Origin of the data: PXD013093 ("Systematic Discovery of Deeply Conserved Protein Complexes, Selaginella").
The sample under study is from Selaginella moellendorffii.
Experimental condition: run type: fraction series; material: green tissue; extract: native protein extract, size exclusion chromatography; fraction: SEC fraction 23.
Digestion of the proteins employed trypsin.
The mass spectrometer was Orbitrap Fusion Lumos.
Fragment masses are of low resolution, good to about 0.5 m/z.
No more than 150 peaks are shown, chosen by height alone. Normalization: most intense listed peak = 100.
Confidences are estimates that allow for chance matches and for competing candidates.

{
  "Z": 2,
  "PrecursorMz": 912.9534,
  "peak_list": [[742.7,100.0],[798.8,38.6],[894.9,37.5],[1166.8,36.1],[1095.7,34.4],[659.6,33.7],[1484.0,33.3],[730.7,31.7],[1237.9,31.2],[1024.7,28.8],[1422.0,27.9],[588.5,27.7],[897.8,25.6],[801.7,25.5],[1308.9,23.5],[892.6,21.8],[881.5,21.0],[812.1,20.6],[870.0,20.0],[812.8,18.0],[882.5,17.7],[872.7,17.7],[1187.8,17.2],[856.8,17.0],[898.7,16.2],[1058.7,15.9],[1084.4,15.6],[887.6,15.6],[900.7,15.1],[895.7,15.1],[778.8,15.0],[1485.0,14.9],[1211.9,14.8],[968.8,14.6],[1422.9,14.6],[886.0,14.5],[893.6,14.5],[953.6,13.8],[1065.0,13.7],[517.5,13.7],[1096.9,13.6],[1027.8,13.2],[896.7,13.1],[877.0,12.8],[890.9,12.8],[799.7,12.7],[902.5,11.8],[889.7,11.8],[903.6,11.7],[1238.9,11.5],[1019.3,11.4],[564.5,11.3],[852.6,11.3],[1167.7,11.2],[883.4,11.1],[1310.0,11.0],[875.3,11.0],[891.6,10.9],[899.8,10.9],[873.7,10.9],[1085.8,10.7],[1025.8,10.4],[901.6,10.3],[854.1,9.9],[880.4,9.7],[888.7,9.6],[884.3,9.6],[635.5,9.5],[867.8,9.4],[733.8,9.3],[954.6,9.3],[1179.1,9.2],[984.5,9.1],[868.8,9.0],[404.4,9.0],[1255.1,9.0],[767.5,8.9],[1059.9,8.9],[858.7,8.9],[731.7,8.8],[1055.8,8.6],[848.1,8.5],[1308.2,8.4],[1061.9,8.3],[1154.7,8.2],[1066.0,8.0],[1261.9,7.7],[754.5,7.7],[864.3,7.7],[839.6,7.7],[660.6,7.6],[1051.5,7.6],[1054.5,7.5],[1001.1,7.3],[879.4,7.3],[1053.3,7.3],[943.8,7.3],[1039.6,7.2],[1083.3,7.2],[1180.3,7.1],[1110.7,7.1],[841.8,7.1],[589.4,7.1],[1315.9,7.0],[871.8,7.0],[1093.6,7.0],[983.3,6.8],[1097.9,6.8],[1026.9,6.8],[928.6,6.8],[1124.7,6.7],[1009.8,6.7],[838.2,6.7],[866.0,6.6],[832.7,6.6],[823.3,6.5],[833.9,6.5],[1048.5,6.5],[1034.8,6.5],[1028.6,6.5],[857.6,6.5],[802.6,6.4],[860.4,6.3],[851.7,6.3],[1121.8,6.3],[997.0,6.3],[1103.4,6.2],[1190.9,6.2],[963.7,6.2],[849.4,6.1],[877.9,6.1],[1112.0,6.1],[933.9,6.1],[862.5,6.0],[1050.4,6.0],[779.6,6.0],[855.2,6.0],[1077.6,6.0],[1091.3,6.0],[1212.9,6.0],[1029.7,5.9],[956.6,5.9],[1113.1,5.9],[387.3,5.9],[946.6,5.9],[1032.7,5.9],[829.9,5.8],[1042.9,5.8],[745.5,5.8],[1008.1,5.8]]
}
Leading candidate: (+42.01)-ADLPAQEDAAAAAAIQEK
Estimated probability: 99%
PTMs: acetylation on the N-terminus
Elemental formula: C77H125N21O30
Calculated monoisotopic mass: 1823.8901 Da
Source protein: tyrosine--tRNA ligase (SELMODRAFT_140742, D8QSG6)
Stretches of unproven order: D2-L3, P4-A5, Q16-K18
Annotated peaks:
404.4 y3
517.5 y4
588.5 y5
589.4 y5 isotope
659.6 y6
660.6 y6 isotope
730.7 y7
731.7 y7 isotope
742.7 y15++
767.5 b7
801.7 y8
802.6 y8 isotope
856.8 y17++
872.7 y9
873.7 y9 isotope
943.8 y10
953.6 b9
954.6 b9 isotope
1024.7 b10
1025.8 b10 isotope
1058.7 y11
1059.9 y11 isotope
1095.7 b11
1096.9 b11 isotope
1166.8 b12
1167.7 b12 isotope
1187.8 y12
1237.9 b13
1238.9 b13 isotope
1308.9 b14
1310.0 b14 isotope
1315.9 y13
1422.0 b15
1422.9 b15 isotope
1484.0 y15
1485.0 y15 isotope